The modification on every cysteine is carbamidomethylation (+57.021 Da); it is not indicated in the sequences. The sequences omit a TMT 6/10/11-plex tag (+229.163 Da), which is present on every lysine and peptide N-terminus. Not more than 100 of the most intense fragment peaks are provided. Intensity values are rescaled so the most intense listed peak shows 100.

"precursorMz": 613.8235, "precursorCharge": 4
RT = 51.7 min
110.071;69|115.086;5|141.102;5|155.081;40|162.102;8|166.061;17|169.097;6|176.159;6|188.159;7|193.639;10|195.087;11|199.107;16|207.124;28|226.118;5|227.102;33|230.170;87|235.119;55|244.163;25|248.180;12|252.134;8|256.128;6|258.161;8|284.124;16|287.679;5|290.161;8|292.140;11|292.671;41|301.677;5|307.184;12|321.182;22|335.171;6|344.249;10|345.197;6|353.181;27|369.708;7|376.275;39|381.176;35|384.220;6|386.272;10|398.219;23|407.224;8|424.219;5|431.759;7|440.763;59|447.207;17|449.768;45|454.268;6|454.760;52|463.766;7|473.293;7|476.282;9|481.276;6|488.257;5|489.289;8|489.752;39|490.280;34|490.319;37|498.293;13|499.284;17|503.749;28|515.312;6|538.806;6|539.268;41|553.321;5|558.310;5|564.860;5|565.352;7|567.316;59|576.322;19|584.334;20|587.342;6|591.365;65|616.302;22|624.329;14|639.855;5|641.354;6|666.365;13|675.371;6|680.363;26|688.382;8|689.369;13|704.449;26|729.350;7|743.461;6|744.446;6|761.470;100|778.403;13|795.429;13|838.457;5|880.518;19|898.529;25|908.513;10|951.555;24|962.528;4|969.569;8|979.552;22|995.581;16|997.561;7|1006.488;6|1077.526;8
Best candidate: RES[Phospho]GPGIAPGPEPHGLTNK, high, 99%
Modifications: phosphorylation on S3
Share of listed intensity explained: 76%
Bond coverage: 14 of 18
Residues the ladder does not order: S3-G6, P11-E12
Fragment annotation:
- y1, 376.275
- y2, 490.319
- y3, 591.365
- y4, 704.449
- y5, 761.470
- y6, 898.529
- y6++, 449.768
- y7, 995.581
- y7++, 498.293
- y10++, 639.855
- y11++, 688.382
- b1, 386.272
- b1++, 193.639
- b2, 515.312
- b2++, 258.161
- b6++, 447.207
- b7, 1006.488
- b7++, 503.749
- b8, 1077.526
- b8++, 539.268
- b10++, 616.302
- b12++, 729.350
- y2-NH3, 473.293
- y5-H2O, 743.461
- y5-NH3, 744.446
- y6-H2O, 880.518
- y6-H2O++, 440.763
- y7-H2O++, 489.289
- b3-H3PO4, 584.334
- b3-H3PO4++, 292.671
- b4-H3PO4, 641.354
- b4-H3PO4++, 321.182
- b5-H3PO4++, 369.708
- b6-H3PO4, 795.429
- b6-H3PO4++, 398.219
- b7-H3PO4, 908.513
- b7-H3PO4++, 454.760
- b8-H3PO4, 979.552
- b8-H3PO4++, 490.280
- b9-H3PO4++, 538.806
- b10-H3PO4++, 567.316
- b12-H3PO4++, 680.363
- int. AP-CO, 141.102
- int. GP, 155.081
- int. AP, 169.097
- int. HG, 195.087
- int. PE-CO, 199.107
- int. PH-CO, 207.124
- int. APG, 226.118
- int. PE, 227.102
- int. PH, 235.119
- int. PGP, 252.134
- int. GPE, 284.124
- int. PHG, 292.140
- int. PGPE, 381.176
- imm. H, 110.071
- cleaved tag, 230.170

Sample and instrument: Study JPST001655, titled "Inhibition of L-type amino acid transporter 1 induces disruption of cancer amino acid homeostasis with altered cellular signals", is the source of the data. Species of origin: Homo sapiens. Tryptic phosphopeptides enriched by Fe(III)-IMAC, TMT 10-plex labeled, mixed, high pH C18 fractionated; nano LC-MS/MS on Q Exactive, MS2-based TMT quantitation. Conditions of this sample: material: biliary tract cancer cells; strain: KKU-213; time: 30 min; extract: Fe(III)-IMAC phosphopeptide enrichment. Proteins were cut into peptides with trypsin. Acquisition instrument: Q Exactive.